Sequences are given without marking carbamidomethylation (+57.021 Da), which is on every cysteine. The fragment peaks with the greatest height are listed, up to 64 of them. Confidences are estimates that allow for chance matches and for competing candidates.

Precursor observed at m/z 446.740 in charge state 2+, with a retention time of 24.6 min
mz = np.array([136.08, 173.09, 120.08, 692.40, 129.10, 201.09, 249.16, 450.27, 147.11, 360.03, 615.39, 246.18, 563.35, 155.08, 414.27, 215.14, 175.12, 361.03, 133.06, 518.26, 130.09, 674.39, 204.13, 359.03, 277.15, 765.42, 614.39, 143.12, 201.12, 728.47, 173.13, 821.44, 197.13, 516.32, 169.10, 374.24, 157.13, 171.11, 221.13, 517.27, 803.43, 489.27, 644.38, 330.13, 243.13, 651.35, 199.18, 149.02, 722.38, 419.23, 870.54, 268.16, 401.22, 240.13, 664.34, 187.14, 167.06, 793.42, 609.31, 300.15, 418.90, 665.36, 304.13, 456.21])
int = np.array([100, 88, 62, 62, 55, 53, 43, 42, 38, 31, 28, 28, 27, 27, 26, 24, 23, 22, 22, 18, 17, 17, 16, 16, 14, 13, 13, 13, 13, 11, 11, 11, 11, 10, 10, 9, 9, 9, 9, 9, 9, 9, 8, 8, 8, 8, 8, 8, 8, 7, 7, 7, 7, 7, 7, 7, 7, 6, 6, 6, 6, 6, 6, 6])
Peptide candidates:
  AEEIGFVK 90%
PTMs: none | Monoisotopic mass: 891.4702 Da | Matched intensity: 43% | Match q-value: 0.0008 | Observed mass: 891.465 Da
Annotation:
173.09 → a2
120.08 → Imm-F
692.40 → y6
129.10 → y1-18
201.09 → b2
450.27 → y4
147.11 → y1
246.18 → y2
563.35 → y5
130.09 → y1-17
674.39 → y6-18
821.44 → y7
803.43 → y7-18
330.13 → b3
300.15 → internal EIG

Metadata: Proteins were subjected to digestion with trypsin. How were the ions fragmented? By HCD.